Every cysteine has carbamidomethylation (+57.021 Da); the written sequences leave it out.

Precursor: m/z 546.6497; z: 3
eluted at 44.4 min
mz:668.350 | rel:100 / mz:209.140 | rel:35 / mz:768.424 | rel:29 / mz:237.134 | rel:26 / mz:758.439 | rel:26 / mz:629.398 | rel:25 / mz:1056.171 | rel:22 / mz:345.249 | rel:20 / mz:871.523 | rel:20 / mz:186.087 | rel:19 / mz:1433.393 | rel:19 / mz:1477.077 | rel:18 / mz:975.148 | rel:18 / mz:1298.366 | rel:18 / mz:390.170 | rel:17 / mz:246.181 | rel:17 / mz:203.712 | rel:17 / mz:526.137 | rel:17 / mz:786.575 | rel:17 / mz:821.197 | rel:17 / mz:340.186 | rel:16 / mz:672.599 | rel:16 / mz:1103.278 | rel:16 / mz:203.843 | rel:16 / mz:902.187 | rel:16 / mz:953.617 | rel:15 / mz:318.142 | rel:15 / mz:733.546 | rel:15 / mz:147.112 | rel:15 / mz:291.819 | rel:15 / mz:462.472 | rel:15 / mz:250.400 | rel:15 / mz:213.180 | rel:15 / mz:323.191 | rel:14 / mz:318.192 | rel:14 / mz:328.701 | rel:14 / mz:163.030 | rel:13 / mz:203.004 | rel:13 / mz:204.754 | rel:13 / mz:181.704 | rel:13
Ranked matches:
  HVVFGQVIEGLNVVK, 0.99
Mods: none
Elemental formula: C76H124N20O20
Calculated mass: 1636.9301 Da
Intensity explained: 38%
Bonds covered: 8 of 14
Protein match: Peptidyl-prolyl cis-trans isomerase 1 (Cyp1, Q8W171)
Protein positions: 133-147
Matched peaks: 668.350 (b6), 209.140 (a2), 237.134 (b2), 758.439 (y7), 629.398 (y6), 345.249 (y3), 871.523 (y8), 246.181 (y2), 147.112 (y1), 318.192 (b3-H2O)

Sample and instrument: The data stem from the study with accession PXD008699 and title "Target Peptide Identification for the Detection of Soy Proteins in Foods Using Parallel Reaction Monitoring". Species: Glycine max. Recorded for this sample: material: seed (soy ingredient); extract: Tris-HCl urea DTT PVPP buffer, tryptic digest. The protease used was trypsin. Peptides were fragmented with HCD and the spectra were recorded on Q Exactive.